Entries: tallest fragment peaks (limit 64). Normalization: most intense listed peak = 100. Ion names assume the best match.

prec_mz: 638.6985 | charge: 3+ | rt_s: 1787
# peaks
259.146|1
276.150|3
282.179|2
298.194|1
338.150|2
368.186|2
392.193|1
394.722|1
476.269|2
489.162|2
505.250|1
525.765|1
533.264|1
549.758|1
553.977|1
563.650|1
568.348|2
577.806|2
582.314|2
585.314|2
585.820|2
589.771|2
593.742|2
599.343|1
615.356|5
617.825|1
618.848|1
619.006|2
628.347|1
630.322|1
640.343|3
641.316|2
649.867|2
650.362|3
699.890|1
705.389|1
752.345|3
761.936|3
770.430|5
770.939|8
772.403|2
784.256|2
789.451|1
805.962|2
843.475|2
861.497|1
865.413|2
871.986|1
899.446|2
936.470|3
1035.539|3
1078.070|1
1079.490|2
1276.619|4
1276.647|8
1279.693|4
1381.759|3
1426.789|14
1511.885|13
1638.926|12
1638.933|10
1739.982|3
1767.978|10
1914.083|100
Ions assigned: 276.15 y2 +EK, 650.36 y11(2+), 615.36 b5, 843.48 b7 +ID, 599.34 b10(2+) +RPT, 649.87 b11(2+) +T, 1426.79 b12 +Q, 770.43 b13(2+) +I, 1638.93 b14 +V, 1767.98 b15 +E, 585.31 y10-NH3(2+), 1739.98 y15-H2O, 705.39 b12-NH3(2+), 761.94 b13-NH3(2+), 1914.08 prec, 585.82 y10-NH3(2+) 13C
Potential peptides: {"RVPVYIDRPTTQIVEK": "99%"}
Precursor mass error: +0.1 ppm
Intensity explained: 57%
Protein's organism: Caulobacter vibrioides
Measured neutral mass: 1913.074 Da

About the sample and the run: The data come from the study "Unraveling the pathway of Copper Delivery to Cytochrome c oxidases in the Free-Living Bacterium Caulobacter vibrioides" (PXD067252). The sample derives from Caulobacter vibrioides NA1000. Sample details: strain: NA1000; material: whole cells. enzyme=trypsin. What were the spectra measured on? timsTOF Pro.